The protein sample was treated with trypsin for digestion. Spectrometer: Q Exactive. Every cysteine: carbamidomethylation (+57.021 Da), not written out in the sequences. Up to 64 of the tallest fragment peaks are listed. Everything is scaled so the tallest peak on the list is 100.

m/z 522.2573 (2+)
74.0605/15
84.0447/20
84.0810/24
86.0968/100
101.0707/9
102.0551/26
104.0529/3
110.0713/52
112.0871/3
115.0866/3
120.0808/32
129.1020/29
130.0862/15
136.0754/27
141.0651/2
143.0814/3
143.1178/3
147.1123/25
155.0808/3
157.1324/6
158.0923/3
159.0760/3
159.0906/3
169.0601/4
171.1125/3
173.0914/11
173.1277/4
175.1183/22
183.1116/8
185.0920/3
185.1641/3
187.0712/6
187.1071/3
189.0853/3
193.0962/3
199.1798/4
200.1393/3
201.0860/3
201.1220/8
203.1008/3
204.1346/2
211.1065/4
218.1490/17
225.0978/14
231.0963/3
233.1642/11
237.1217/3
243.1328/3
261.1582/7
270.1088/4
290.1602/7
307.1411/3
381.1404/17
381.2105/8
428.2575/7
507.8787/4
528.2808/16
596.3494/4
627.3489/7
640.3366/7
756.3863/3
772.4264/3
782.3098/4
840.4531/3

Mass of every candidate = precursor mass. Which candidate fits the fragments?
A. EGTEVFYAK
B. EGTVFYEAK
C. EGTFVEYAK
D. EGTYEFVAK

Choice A, EGTEVFYAK.

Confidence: 99%
Assignments: 74.0605 [imm. T] | 84.0447 [imm. E-H2O] | 84.0810 [imm. K-NH3] | 102.0551 [a1] | 120.0808 [imm. F] | 129.1020 [y1-H2O] | 130.0862 [y1-NH3] | 136.0754 [imm. Y] | 147.1123 [y1] | 159.0760 [a2] | 169.0601 [b2-H2O] | 187.0712 [b2] | 200.1393 [y2-H2O] | 201.1220 [y2-NH3] | 218.1490 [y2] | 270.1088 [b3-H2O] | 381.2105 [y3] | 528.2808 [y4] | 627.3489 [y5] | 756.3863 [y6]